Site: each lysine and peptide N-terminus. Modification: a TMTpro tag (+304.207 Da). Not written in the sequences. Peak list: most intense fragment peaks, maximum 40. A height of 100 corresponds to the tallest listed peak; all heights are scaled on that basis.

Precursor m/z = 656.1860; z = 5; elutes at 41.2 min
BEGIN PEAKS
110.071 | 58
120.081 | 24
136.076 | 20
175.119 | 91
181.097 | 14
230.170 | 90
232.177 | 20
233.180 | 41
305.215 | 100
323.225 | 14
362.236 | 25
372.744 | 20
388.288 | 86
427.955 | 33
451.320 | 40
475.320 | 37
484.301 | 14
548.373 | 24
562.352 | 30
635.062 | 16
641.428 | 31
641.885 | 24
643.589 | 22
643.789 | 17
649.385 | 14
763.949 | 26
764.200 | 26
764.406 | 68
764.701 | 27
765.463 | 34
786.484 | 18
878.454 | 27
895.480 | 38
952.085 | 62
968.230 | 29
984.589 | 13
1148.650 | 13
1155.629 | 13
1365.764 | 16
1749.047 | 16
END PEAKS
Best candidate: GLSSDNKPM[Oxidation]VNLDKLKER, probable
Theoretical neutral mass: 3275.9018 Da
Precursor error: -2.5 ppm
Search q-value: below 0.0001
Protein match: SAP domain-containing ribonucleoprotein (SARNP, P82979)
Residues: 136-153
Species: Homo sapiens
Observed mass: 3275.894 Da
Stretches of unproven order: K7-D13, K14-E17
Assigned peaks: y1 175.119 | tag ion 305.215 | b1 362.236 | y5^3 427.955 | b2 475.320 | b3 562.352 | y5^2 641.428 | b4 649.385 | b5 764.406 | b6 878.454

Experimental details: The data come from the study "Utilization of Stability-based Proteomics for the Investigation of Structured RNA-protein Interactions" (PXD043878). In terms of species, the sample is from Homo sapiens. Recorded for this sample: strain: LNCaP; material: nuclear lysate. The protein sample was treated with trypsin for digestion. The fragmentation method was HCD, and the measurements were made on Orbitrap Exploris 480.